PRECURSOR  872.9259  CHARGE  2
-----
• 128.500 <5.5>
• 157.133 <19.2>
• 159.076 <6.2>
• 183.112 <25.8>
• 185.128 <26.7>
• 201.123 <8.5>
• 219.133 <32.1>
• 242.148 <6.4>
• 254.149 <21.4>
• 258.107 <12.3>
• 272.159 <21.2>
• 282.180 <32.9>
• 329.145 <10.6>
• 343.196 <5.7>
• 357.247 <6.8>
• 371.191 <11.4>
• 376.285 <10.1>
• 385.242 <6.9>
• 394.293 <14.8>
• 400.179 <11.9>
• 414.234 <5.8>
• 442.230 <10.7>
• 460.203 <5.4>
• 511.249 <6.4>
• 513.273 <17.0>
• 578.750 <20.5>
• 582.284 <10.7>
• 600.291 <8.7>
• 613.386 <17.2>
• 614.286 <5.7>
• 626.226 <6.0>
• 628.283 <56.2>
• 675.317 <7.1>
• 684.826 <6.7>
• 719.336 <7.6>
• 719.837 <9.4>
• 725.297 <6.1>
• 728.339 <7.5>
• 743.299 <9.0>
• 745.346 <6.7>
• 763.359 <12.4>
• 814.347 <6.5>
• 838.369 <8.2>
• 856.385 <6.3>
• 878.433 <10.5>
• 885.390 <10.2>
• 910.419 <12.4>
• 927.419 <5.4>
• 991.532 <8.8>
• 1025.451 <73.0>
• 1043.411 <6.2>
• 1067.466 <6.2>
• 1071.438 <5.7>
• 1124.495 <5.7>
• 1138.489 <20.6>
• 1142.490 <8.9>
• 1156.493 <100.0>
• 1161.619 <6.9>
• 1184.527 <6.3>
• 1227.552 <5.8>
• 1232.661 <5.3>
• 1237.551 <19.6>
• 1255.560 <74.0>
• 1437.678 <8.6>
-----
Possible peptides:
1) IAGEAASYFDMVISAIS (prob. 99%)
Modified residues: none
Molecular formula: C78H121N17O26S
Monoisotopic mass: 1743.8389 Da
Error: -1.0 ppm
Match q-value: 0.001
Order not shown by the fragments: I1-A2, A6-S7, I13-A15, I16-S17
Fragment ions: a2 (157.133), int(AS) (159.076), b2 (185.128), y2-H2O (201.123), y2 (219.133), b3 (242.148), int(AGE) (258.107), y3-H2O (272.159), int(AGEA) (329.145), a4 (343.196), b4 (371.191), int(ISAI) (385.242), a5 (414.234), b5 (442.230), b7-H2O (582.284), b7 (600.291), b8-H2O (745.346), b8 (763.359), b9 (910.419), b10 (1025.451), b11-H2O (1138.489), b11 (1156.493), b12-H2O (1237.551), b12 (1255.560), b14-H2O (1437.678)

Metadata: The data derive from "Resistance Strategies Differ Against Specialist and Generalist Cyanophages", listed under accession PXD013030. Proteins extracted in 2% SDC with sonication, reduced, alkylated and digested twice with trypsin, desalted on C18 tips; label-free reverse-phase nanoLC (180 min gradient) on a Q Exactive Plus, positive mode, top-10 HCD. Recorded for this sample: organism: Synechococcus; treatment: cyanophage infection. Proteins were digested with trypsin. Fragmentation was carried out by HCD.